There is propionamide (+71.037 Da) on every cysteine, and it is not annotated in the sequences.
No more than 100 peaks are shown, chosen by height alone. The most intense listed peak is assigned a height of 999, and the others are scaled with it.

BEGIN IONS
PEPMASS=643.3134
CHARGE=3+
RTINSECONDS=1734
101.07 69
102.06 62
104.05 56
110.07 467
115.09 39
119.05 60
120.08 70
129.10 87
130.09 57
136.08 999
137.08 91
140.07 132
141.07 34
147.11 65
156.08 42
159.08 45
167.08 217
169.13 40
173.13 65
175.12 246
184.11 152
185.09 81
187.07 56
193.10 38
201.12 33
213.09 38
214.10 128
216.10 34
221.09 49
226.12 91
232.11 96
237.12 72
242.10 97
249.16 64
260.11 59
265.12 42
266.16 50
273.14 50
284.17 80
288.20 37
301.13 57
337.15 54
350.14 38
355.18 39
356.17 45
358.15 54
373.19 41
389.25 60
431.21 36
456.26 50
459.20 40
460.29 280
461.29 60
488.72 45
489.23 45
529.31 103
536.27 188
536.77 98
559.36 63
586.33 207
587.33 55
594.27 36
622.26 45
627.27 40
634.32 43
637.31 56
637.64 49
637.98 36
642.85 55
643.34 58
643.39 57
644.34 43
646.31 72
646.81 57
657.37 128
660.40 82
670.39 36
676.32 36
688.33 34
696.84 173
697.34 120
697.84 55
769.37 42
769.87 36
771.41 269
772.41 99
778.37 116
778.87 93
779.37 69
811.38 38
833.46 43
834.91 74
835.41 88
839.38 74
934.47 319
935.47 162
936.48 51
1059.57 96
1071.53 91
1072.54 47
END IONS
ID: QMLYTGYHYNAGPSAVR 99%
PTMs: none
Formula: C86H126N24O25S
Theoretical neutral mass: 1926.9047 Da
Explained intensity: 69%
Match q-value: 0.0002
Neutral mass: 1926.918 Da
Order not shown by the fragments: Q1-M2, G6-Y7, P13-V16
Peak labels: 136.08 [immonium Y]; 110.07 [immonium H]; 934.47 [y9]; 771.41 [y8]; 175.12 [y1]; 167.08 [internal PS-H2O]; 586.33 [y6]; 536.27 [y10++]; 696.84 [y13++]; 935.47 [y9 isotope]; 657.37 [y7]; 697.34 [y13++ isotope]; 778.37 [y14++]; 529.31 [y5]; 772.41 [y8 isotope]; 536.77 [y10++ isotope]; 242.10 [b2-H2O]; 232.11 [a2]; 778.87 [y14++ isotope]; 226.12 [internal AGP]; 1071.53 [y10]; 137.08 [immonium Y isotope]; 835.41 [y15++ isotope]; 185.09 [internal PS]; 834.91 [y15++]; 839.38 [b7-H2O]; 646.31 [y12++]; 237.12 [internal YT-CO]; 779.37 [y14++ 2nd isotope]; 101.07 [a1]; 260.11 [b2]; 301.13 [internal YH]; 646.81 [y12++ isotope]; 104.05 [immonium M]; 637.31 [b5]; 587.33 [y6 isotope]; 697.84 [y13++ 2nd isotope]; 936.48 [y9 2nd isotope]; 273.14 [internal YH-CO]; 221.09 [internal GY]; 1072.54 [y10 isotope]; 489.23 [b8-H2O++ isotope]; 488.72 [b8-H2O++]; 159.08 [internal TG]; 356.17 [b3-NH3]; 769.37 [y14-H2O++]; 265.12 [internal YT]; 373.19 [b3]; 459.20 [internal TGYH]; 627.27 [b10-H2O++]; 355.18 [b3-H2O]; 193.10 [internal GY-CO]; 676.32 [b6-H2O]; 769.87 [y14-H2O++ isotope]; 688.33 [y13-NH3++]; 141.07 [internal TG-H2O]

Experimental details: The peptides result from digestion with trypsin. The peptides were measured on Q Exactive.